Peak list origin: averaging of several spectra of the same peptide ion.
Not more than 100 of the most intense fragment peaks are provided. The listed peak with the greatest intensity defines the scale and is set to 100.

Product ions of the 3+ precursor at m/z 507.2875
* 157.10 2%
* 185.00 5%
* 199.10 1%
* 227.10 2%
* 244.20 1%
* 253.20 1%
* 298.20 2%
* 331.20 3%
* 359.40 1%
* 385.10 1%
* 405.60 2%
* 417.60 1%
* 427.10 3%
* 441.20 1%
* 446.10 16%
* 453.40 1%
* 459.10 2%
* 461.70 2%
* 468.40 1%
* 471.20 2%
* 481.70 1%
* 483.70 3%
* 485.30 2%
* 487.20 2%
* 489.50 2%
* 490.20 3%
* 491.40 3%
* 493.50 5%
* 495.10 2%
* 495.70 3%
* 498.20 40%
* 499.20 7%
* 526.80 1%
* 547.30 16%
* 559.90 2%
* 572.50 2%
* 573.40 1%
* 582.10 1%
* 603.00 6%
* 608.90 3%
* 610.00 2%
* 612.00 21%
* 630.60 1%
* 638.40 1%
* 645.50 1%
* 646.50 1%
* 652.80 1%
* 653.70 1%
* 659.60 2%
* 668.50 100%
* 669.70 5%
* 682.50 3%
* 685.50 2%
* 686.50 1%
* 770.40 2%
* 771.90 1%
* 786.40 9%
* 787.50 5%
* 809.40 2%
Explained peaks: b2+ 185.00 | b4+ 427.10 | y12+++ 446.10 | b10-H2O++ 495.70 | y10++ 547.30 | y11++ 612.00 | y12++ 668.50 | y7+ 809.40
Best candidate: ALLEGNLPISEVHK, 0.90
Mods: none
Chemical formula: C68H114N18O21
Theoretical neutral mass: 1518.8406 Da
Bond coverage: 4 of 13
Protein: Valine--tRNA ligase, mitochondrial (vas1, O14160)
Protein positions: 582-595

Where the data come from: Sample organism: Schizosaccharomyces pombe. Fragmented by CID. Fragments were measured at unit resolution, so match them within 0.5 m/z.